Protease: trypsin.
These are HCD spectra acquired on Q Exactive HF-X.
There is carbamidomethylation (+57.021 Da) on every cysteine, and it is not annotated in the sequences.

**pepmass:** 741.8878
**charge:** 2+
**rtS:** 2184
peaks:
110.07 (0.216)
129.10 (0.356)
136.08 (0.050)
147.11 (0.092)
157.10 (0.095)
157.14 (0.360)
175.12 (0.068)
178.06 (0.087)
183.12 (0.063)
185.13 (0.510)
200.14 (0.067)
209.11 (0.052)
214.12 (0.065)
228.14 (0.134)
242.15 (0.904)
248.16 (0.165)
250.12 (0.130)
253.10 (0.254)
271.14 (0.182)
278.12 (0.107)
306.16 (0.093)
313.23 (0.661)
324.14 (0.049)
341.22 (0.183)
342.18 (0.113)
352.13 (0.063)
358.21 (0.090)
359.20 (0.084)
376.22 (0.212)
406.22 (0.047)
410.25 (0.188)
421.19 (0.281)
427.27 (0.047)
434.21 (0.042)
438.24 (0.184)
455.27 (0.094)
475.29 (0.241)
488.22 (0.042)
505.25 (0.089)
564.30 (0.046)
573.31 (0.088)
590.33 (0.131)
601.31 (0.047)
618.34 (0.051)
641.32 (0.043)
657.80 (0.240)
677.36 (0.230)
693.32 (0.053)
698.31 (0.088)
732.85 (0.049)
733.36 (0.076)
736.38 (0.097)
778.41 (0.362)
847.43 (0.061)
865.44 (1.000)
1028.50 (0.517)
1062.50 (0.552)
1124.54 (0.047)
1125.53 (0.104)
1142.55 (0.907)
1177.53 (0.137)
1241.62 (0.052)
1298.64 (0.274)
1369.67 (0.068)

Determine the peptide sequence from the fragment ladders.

The precursor ion (m/z 741.8878, charge 2+) has a neutral mass of 1481.761 Da.

y ladder, read from the C-terminal end, beginning with water plus a proton (19.018):
y1 147.11: +128.09 = K
y2 248.16: +101.05 = T
y3 376.22: +128.06 = Q
y4 475.29: +99.07 = V
y5 590.33: +115.04 = D
y6 677.36: +87.03 = S
y7 778.41: +101.05 = T
y8 865.44: +87.03 = S
y9 1028.50: +163.06 = Y
y10 1142.55: +114.05 = N
y11 1241.62: +99.07 = V
y12 1298.64: +57.02 = G
y13 1369.67: +71.03 = A
Beyond the last y ion, up to the whole peptide (MH+): 113.10 = L/I

We read the b series from the N-terminus, starting from a proton (1.007):
b2 185.13: +184.12 = possibly A + L/I
b3 242.15: +57.02 = G
b4 341.22: +99.07 = V
b5 455.27: +114.05 = N

Match = IAGVNYSTSDVQTK, mass (calc.) = 1481.736 Da. These steps cannot tell L from I.

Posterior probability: 99%
Assigned peaks: 865.44 y8; 1142.55 y10; 242.15 b3; 313.23 a4; 1028.50 y9; 185.13 b2; 778.41 y7; 157.14 a2; 129.10 y1-H2O; 1298.64 y12; 475.29 y4; 677.36 y6; 376.22 y3; 438.24 b5-NH3; 341.22 b4; 271.14 int(GVN); 248.16 y2; 228.14 int(VQ); 590.33 y5; 250.12 int(NY-CO); 342.18 int(AGVN); 278.12 int(NY); 1125.53 y10-NH3; 157.10 int(GV); 455.27 b5; 147.11 y1; 358.21 y3-H2O; 359.20 y3-NH3; 1369.67 y13; 200.14 int(VQ-CO); 214.12 int(VN); 847.43 y8-H2O; 1241.62 y11; 136.08 imm. Y; 601.31 b6-NH3; 427.27 a5; 1124.54 y10-H2O; 434.21 int(GVNY)